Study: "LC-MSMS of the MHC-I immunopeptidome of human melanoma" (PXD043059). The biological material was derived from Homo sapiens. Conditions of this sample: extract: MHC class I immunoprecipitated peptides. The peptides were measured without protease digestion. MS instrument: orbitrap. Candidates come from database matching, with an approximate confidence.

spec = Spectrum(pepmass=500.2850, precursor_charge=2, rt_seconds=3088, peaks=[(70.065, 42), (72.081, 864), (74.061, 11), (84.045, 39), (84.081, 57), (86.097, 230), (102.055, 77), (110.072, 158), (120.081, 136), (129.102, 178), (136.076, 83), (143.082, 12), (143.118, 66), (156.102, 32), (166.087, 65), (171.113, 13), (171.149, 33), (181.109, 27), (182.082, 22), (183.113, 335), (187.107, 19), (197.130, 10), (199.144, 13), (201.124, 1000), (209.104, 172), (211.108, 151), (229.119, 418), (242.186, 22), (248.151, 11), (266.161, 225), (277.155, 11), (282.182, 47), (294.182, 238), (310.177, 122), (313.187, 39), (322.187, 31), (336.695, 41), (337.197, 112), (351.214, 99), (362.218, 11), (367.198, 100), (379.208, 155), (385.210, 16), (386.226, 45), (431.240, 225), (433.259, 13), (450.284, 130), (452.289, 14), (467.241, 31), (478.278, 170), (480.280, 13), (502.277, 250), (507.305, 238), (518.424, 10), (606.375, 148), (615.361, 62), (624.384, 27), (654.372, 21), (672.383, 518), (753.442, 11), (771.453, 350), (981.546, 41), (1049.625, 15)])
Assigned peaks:
166.087	y_1
294.182	y_2
431.240	y_3
502.277	y_4
615.361	y_5
672.383	y_6
336.695	y_6++
771.453	y_7
386.226	y_7++
229.119	b_2
385.210	b_4
277.155	y_2-NH3
211.108	b_2-H2O
310.177	b_3-H2O
367.198	b_4-H2O
480.280	b_5-H2O
102.055	a_1
201.124	a_2
143.118	int GI-CO
171.113	int GI
171.149	int VV-CO
181.109	int AH-CO
199.144	int VV
209.104	int AH
266.161	int HK
322.187	int IAH
337.197	int AHK
379.208	int GIAH
450.284	int IAHK
72.081	imm V
84.045	imm E-H2O
84.081	imm K-NH3
86.097	imm L/I
110.072	imm H
120.081	imm F
Call: EVVGIAHKF (prob. 99%)
Formula: C47H74N12O12
Precursor error: +0.5 ppm
Share of listed intensity explained: 78%
Precursor neutral mass: 998.555 Da
Residues the ladder does not order: E1-V2